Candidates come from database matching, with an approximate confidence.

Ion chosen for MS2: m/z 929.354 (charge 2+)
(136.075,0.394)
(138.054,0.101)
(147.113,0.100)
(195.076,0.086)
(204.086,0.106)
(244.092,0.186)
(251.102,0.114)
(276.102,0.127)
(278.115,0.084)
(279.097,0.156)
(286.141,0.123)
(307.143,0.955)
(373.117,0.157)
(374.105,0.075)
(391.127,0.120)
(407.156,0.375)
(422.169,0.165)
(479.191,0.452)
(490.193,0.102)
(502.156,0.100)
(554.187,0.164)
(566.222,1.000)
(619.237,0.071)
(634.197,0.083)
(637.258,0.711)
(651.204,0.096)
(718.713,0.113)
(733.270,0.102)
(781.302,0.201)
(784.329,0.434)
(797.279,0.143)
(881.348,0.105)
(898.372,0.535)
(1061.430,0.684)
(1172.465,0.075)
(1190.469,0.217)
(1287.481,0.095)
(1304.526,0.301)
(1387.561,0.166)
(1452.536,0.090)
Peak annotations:
147.113: y1 +K
307.143: y2 +C[+57.0215]
422.169: y3 +D
479.191: y4 +G
566.222: y5 +S
637.258: y6 +A
784.329: y7 +F
898.372: y8 +N
1061.430: y9 +Y
1190.469: y10 +E
1304.526: y11 +N
279.097: b2 +YD
407.156: b3 +Q
554.187: b4 +M[+15.9949]
797.279: b6 +NE
881.348: y8-NH3
1172.465: y10-H2O
1287.481: y11-NH3
1387.561: y12-CH4SO
781.302: y13-H2O^2
490.193: b4-CH4SO
651.204: b5-NH3
251.102: a2
244.092: DQ internal
276.102: QM[+15.9949] internal
278.115: YN internal
391.127: DQM[+15.9949] internal
136.075: Y immonium
Sequences that fit:
#1 YDQM[+15.9949]NEYNFASGDC[+57.0215]K - very high, 99%
Modifications: oxidation on M4 and carbamidomethylation on C14
Calculated monoisotopic mass: 1856.6982 Da
Share of listed intensity explained: 87%
Backbone bonds with an ion: 13 of 14
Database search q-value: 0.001
Protein: FZ domain-containing protein (DDB_G0286953, Q54L19)
Position in protein: 83-97
Measured neutral mass: 1856.693 Da

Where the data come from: The sample under study is from Dictyostelium discoideum. Sample conditions: material: culture supernatant (secretome); treatment: starvation; time: 6 h; medium: phosphate buffer-sorbitol with 100 µM CaCl2. Protease: trypsin. For these measurements the instrument was Q Exactive.